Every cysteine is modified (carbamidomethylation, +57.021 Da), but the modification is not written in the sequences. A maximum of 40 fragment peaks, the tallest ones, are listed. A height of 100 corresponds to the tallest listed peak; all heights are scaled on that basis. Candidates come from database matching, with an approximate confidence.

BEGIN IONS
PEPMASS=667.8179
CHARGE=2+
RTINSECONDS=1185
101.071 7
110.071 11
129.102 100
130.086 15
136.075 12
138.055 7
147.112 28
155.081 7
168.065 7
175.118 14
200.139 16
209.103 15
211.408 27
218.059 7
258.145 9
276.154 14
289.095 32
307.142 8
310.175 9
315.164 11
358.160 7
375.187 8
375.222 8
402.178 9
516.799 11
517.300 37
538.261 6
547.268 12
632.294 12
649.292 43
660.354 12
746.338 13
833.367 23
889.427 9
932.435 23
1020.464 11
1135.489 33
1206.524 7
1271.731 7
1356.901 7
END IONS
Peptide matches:
#1 AKDMNDIGDVEK 0.99
Mods: none
Formula: C54H91N15O22S
Calculated monoisotopic mass: 1333.6184 Da
Precursor error: +2.1 ppm
Share of listed intensity explained: 44%
Cleavages seen: 9 of 11
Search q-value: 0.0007
Stretches of unproven order: N5-D6, G8-D9
Fragment ions:
129.102,y(1)-H2O
130.086,y(1)-NH3
147.112,y(1)
200.139,b(2)
258.145,y(2)-H2O
276.154,y(2)
315.164,b(3)
375.222,y(3)
547.268,y(5)
632.294,y(11)²⁺
660.354,y(6)
889.427,y(8)
1020.464,y(9)
1135.489,y(10)

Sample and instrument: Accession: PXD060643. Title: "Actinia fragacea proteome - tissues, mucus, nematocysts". Organism(s): Actinia fragacea. Conditions of this sample: material: nematocysts; extract: SDT buffer protein extract, trypsin digest. The protease here was trypsin. Measurements were performed with Q Exactive HF as the instrument.